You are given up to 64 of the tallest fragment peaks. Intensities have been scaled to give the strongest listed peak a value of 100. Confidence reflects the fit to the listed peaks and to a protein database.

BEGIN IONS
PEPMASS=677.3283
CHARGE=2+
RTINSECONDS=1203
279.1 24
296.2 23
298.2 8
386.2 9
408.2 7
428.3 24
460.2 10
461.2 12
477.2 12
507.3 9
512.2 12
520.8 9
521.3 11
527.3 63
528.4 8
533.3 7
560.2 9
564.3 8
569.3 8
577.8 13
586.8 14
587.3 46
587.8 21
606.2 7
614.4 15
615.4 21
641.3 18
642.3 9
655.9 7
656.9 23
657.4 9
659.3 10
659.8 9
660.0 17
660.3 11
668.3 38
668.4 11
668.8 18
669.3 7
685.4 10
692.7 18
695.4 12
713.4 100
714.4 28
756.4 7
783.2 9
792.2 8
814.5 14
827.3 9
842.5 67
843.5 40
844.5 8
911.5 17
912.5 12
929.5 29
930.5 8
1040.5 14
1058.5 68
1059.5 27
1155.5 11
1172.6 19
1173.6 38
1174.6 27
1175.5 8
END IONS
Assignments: 279.1 is y2-NH3; 296.2 is y2; 408.2 is y3-NH3; 428.3 is b4; 512.2 is y4; 527.3 is b5; 528.4 is b5 13C; 614.4 is b6; 641.3 is y5; 642.3 is y5 13C; 668.3 is precursor-H2O(2+); 685.4 is a7; 695.4 is b7-H2O; 713.4 is b7; 714.4 is b7 13C; 814.5 is a8; 827.3 is y7; 842.5 is b8; 843.5 is b8 13C; 911.5 is b9-H2O; 929.5 is b9; 930.5 is b9 13C; 1040.5 is b10-H2O; 1058.5 is b10; 1059.5 is b10 13C; 1155.5 is b11-NH3; 1172.6 is b11
Candidates, best first:
  KLGEVSVESENY, 0.99
Mods: none | Precursor error: -2.9 ppm | Matched intensity: 59% | Source protein: Nuclear autoantigenic sperm protein (NASP, P49321) | Location: 547-558 | Taxon: Homo sapiens | Precursor neutral mass: 1352.642 Da | Order not shown by the fragments: K1-E4

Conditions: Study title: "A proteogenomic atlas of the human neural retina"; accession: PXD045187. Sampled organism(s): Homo sapiens. Retina homogenised, reduced/alkylated, in-solution digestion with trypsin, chymotrypsin or LysC+AspN; Evosep One C18 (30 samples/day), timsTOF Pro 2, positive mode dda-PASEF. Experimental condition: material: neural retina; clinical group: healthy (no visual impairment). Peptides were produced with chymotrypsin as the protease. Data were collected on timsTOF Pro 2. Fragment m/z values are accurate only to about 0.5.